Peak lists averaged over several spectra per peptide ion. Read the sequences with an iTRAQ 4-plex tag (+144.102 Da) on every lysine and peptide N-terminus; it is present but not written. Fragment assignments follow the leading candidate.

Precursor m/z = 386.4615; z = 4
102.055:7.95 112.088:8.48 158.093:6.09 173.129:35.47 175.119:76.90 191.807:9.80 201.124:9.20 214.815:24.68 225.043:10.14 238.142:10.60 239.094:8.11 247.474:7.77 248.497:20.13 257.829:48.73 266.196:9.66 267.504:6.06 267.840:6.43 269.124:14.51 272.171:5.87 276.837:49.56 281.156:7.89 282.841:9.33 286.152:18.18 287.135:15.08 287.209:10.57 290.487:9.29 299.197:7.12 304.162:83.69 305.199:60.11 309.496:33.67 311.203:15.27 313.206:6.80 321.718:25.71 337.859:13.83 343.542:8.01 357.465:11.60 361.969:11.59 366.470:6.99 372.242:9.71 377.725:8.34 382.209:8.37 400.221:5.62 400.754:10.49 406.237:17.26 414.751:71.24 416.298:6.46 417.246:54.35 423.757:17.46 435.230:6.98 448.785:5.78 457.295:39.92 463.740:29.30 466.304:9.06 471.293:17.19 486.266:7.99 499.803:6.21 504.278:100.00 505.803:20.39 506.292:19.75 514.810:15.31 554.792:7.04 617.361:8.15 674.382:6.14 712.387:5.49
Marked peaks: 175.119 is y1 | 304.162 is y2 | 417.246 is y3 | 504.278 is y4 | 617.361 is y5 | 674.382 is y6 | 287.209 is b2^2 | 191.807 is b2^3 | 247.474 is b3^3 | 435.230 is b4^2 | 290.487 is b4^3 | 463.740 is b5^2 | 309.496 is b5^3 | 158.093 is y1-NH3 | 286.152 is y2-H2O | 287.135 is y2-NH3 | 400.221 is y3-NH3 | 486.266 is y4-H2O | 321.718 is b3-H3PO4^2 | 414.751 is b5-H3PO4^2 | 471.293 is b6-H3PO4^2 | 514.810 is b7-H3PO4^2 | 554.792 is b7-H2O^2 | 361.969 is prec-H3PO4^4 | 382.209 is prec-NH3^4 | 173.129 is int. LS-CO | 201.124 is int. LS | 102.055 is immonium E | 112.088 is immonium R-NH3
Peptide: KRS[Phospho]EGLSLER
Confidence: 99%
Molecular formula: C56[13C]6H112N19[15N]2O22P; Share of listed intensity explained: 57%; Species: Mus musculus; Residues the ladder does not order: K1-R2

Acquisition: The sample was sourced from Mus musculus. Ions fragmented via HCD.